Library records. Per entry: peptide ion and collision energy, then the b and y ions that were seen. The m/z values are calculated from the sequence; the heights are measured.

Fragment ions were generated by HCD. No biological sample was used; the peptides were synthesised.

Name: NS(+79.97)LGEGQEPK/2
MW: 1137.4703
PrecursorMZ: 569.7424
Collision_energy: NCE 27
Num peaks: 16
147.113 2 y1
244.166 27 y2
282.049 11 b2
372.680 1 y7^2
373.208 5 y3
395.133 3 b3
429.222 1 y8^2
452.154 2 b4
501.267 2 y4
558.288 29 y5
581.197 1 b5
687.331 14 y6
744.352 100 y7
857.436 16 y8
895.319 1 b8
1024.435 1 y9

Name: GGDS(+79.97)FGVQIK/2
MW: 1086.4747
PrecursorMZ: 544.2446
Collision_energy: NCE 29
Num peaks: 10
115.050 11 b2
147.113 33 y1
230.077 10 b3
260.197 24 y2
388.255 22 y3
397.076 2 b4
487.324 12 y4
544.345 100 y5
691.414 22 y6
973.439 2 y8

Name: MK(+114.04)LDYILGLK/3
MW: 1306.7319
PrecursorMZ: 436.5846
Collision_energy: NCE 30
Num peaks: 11
147.113 39 y1
215.655 5 y4^2
260.197 21 y2
317.218 64 y3
374.186 7 b2
430.302 100 y4
543.386 15 y5
602.297 17 b4
765.360 54 b5
821.477 6 y7
878.444 11 b6

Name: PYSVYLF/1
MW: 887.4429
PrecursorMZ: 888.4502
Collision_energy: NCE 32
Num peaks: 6
261.123 58 b2
279.170 8 y2
348.155 100 b3
447.224 33 b4
610.287 25 b5
723.371 7 b6

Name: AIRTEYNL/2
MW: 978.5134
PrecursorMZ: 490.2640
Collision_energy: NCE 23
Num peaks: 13
132.102 39 y1
185.128 8 b2
246.145 28 y2
341.230 9 b3
367.695 8 b6^2
409.208 7 y3
424.717 54 b7^2
442.277 3 b4
571.320 38 b5
639.298 1 y5
734.383 76 b6
795.400 15 y6
848.426 100 b7

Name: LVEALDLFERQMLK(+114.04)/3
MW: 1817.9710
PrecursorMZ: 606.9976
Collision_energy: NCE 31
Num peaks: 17
213.160 63 b2
261.156 100 y1
342.202 14 b3
374.240 40 y2
413.239 9 b4
505.280 8 y3
533.279 6 y7^2
647.335 6 y9^2
703.877 10 y10^2
739.395 12 y11^2
789.440 17 y5
803.917 32 y12^2
853.451 16 y13^2
918.483 24 y6
1065.551 40 y7
1178.635 14 y8
1293.662 17 y9

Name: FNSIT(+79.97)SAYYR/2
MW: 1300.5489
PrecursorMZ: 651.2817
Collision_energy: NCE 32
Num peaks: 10
175.119 29 y1
262.119 100 b2
338.182 24 y2
349.151 35 b3
501.246 34 y3
572.283 42 y4
659.315 80 y5
840.329 19 y6
1040.445 36 y8
1154.488 8 y9